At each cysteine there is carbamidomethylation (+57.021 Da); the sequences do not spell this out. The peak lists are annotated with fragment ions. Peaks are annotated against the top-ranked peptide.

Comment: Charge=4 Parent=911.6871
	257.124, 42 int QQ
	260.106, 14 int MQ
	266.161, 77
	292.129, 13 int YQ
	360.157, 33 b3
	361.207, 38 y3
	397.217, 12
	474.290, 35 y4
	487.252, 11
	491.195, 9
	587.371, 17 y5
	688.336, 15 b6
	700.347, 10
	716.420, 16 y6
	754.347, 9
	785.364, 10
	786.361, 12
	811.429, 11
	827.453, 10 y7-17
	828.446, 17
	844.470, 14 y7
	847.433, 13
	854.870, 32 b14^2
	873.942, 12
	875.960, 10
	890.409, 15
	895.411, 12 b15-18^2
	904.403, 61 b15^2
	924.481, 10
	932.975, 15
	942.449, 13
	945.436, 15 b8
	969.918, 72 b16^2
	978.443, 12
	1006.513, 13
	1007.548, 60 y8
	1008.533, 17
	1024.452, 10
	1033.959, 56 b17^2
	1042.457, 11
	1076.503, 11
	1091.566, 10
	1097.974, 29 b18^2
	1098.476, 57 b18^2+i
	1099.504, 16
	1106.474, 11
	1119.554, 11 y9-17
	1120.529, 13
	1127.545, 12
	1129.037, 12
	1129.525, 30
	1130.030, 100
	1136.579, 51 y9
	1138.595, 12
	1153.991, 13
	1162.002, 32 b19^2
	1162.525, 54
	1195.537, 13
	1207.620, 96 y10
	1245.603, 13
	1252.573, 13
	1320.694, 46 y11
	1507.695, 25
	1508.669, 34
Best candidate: MLDAKEQEMTEMRDVMQQQLAEYQELLDVK via the M+1 peak, 90%
Chemical formula: C153H252N40O54S4
Calculated mass: 3641.7085 Da
Explained intensity: 55%
Observed mass: 3642.719 Da (M+1 peak)
Order taken from the database: M1-D3, A4-E6, Q7-E8, M9-D14, D28-K30

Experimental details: The analysed material came from Homo sapiens. Conditions of this sample: clinical group: rheumatoid arthritis; material: CD14+ monocytes; method: LC-MS/MS Q Exactive. For digestion, trypsin was used. Precursor fragmentation: HCD.